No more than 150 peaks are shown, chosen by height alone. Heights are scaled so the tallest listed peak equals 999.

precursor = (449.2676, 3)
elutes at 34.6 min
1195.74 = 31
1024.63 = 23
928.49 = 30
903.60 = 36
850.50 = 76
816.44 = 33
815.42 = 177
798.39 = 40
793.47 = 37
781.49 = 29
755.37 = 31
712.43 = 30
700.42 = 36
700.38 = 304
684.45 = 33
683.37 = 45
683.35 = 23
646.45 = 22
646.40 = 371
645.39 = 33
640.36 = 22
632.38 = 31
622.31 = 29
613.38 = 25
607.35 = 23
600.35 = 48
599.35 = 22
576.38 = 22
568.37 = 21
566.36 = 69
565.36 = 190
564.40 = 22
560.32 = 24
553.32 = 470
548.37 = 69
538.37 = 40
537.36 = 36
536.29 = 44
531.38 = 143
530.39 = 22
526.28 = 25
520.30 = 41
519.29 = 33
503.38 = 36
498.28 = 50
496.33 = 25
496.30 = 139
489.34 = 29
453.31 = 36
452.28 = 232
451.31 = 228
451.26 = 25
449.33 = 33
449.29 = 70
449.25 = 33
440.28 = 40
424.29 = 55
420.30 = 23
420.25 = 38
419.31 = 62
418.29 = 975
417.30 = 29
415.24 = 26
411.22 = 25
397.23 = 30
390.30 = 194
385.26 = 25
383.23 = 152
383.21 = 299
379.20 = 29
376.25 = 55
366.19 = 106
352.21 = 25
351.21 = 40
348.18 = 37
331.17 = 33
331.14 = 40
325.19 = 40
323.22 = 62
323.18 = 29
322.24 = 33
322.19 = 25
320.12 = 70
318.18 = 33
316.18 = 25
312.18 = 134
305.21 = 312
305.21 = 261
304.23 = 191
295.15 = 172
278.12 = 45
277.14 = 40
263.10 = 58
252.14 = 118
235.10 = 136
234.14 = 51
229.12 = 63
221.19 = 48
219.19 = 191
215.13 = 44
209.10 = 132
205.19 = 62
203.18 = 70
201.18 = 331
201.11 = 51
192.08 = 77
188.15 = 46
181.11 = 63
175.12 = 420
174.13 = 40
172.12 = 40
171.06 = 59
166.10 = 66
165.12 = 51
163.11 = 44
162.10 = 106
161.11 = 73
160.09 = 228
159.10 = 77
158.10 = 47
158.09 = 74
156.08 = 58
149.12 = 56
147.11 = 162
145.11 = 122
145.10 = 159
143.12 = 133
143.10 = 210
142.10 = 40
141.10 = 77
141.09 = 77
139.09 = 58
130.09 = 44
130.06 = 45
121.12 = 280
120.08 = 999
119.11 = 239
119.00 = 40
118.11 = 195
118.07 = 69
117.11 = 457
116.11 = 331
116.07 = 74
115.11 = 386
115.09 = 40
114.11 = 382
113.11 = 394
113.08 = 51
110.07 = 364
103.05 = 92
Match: [iTRAQ8plex]-LIDFGIAHR
Posterior probability: 0.99
Formula: C55[13C]7H100N17[15N]O15
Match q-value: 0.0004
Precursor neutral mass: 1344.781 Da
Assigned peaks: [(418.29, "b_1"), (553.32, "y_5"), (117.11, "reporter"), (175.12, "y_1"), (113.11, "reporter"), (115.11, "reporter"), (114.11, "reporter"), (646.40, "b_3"), (110.07, "imm. H"), (116.11, "reporter"), (305.21, "tag ion"), (700.38, "y_6"), (383.21, "y_3"), (121.12, "reporter"), (119.11, "reporter"), (118.11, "reporter"), (390.30, "a_1"), (815.42, "y_7"), (295.15, "y_2-NH3"), (531.38, "b_2"), (496.30, "y_4"), (312.18, "y_2"), (209.10, "int(AH)"), (366.19, "y_3-NH3"), (850.50, "b_5"), (158.09, "y_1-NH3"), (320.12, "int(DFG)"), (181.11, "int(AH-CO)"), (229.12, "int(ID)"), (234.14, "y_6^3"), (536.29, "y_5-NH3"), (798.39, "y_7-NH3"), (793.47, "b_4"), (503.38, "a_2"), (318.18, "int(FGI)"), (928.49, "y_8"), (322.19, "int(IAH)"), (683.35, "y_6-NH3")]

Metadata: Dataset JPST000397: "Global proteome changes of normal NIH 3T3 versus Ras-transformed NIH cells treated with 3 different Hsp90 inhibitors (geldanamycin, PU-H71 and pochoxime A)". Sample origin: Mus musculus. Sample conditions: material: cultured fibroblast cells; time: 24 h treatment; medium: DMEM with 10% fetal bovine serum; mixed in run: normal NIH-3T3 and Ras-transformed NIH-3T3 cells treated with vehicle (DMSO), geldanamycin, PU-H71 or pochoxime A. The enzyme used for digestion was trypsin. Acquisition instrument: TripleTOF 5600.